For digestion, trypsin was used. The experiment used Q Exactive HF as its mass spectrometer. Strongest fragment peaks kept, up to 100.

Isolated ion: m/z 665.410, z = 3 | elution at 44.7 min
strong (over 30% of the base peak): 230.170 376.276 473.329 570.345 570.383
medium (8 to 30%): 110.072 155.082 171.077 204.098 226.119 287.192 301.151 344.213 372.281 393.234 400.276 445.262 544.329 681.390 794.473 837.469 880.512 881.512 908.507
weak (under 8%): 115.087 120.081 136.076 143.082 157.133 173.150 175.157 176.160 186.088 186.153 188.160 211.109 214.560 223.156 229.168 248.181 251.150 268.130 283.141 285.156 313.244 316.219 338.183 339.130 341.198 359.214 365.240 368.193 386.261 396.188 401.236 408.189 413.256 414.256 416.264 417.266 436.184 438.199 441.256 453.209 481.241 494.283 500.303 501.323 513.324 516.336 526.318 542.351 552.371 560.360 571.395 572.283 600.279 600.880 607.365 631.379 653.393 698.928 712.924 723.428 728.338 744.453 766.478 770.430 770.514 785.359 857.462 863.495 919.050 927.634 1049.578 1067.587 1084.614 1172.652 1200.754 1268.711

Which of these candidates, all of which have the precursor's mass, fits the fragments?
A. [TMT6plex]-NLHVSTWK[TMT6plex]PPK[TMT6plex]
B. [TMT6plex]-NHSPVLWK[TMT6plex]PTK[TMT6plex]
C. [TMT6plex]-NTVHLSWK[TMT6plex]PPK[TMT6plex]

C, peptide [TMT6plex]-NTVHLSWK[TMT6plex]PPK[TMT6plex].

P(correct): 0.99
Fragment matches: 230.170 whole tag, 376.276 y1, 570.383 y3, 473.329 y2, 544.329 b3, 110.072 Imm-H, 681.390 b4, 445.262 b2, 881.512 b6, 794.473 b5, 344.213 b1, 417.266 a2, 516.336 a3, 653.393 a4, 600.880 y6^2, 712.924 b8^2, 631.379 int. SWK[TMT6plex], 341.198 b4^2, 1067.587 b7, 338.183 int. TVH, 863.495 b6-H2O, 766.478 y9-H2O^2, 1049.578 b7-H2O, 526.318 b3-H2O, 441.256 b6^2, 316.219 a1, 1200.754 y6, 552.371 y3-H2O, 927.634 y4
Likely interfering peptide: [TMT6plex]-YTIYSPK[TMT6plex] (2+), giving 494.283 b2, 560.360 y3, 607.365 b3, 723.428 y4, 770.430 b4, 857.462 b5